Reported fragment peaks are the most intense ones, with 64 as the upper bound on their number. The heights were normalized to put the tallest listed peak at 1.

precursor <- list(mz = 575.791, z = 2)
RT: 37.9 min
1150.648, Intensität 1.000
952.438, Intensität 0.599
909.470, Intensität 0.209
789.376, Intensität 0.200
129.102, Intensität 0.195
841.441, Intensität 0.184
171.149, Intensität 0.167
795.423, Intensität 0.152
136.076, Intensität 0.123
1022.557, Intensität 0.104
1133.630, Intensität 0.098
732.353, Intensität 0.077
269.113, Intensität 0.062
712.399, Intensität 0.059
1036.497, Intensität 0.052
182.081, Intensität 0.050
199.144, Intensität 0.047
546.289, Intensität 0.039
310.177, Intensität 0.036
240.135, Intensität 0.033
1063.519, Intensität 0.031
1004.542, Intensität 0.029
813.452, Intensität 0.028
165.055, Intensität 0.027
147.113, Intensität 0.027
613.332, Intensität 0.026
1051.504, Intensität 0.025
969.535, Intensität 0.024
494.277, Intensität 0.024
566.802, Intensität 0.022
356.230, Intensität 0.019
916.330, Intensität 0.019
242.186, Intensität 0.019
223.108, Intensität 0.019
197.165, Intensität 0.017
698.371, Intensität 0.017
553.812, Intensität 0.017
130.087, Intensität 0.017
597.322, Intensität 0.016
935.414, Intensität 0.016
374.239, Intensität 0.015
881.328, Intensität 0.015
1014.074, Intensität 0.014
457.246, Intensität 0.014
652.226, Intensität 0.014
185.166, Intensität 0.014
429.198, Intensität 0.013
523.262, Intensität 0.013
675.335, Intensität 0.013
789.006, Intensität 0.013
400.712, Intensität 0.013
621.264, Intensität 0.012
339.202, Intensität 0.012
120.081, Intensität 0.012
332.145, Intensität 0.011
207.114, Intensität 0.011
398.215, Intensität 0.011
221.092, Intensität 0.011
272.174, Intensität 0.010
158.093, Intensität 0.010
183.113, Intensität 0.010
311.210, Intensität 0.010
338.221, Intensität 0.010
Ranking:
1. VVYGGEGDNLK, probability 0.99
Modified residues: none | Elemental formula: C50H79N13O18 | Calculated monoisotopic mass: 1149.5666 Da | Intensity explained: 37% | Cleavages seen: 8 of 10 | Protein: E3 ubiquitin-protein ligase HECTD3 (HECTD3, Q5T447) | Position in protein: 311-321 | Organism: Homo sapiens | Measured neutral mass: 1149.567 Da | Order not fixed by the main ion series: G7-D8, N9-L10
Interpreted peaks: 147.113 (y1), 374.239 (y3), 546.289 (y5), 675.335 (y6), 732.353 (y7), 789.376 (y8), 952.438 (y9), 1051.504 (y10), 199.144 (b2), 129.102 (y1-H2O), 130.087 (y1-NH3), 935.414 (y9-NH3), 171.149 (a2), 136.076 (imm Y)
Likely co-fragmented peptide: KINPTSSLYK, 2+, precursor 575.83. Ions: 242.186 (b2), 310.177 (y2), 356.230 (b3), 597.322 (y5), 698.371 (y6), 795.423 (y7), 909.470 (y8), 1004.542 (b9), 1022.557 (y9)

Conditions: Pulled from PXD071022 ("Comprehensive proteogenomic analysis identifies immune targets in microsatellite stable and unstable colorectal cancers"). Organism(s): Homo sapiens. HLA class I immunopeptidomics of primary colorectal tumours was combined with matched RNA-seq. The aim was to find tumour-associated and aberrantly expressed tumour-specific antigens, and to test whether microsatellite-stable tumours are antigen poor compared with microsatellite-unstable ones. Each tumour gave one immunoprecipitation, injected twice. The spectra come from peptides that were not subjected to protease digestion. Acquisition was done on Orbitrap Ascend.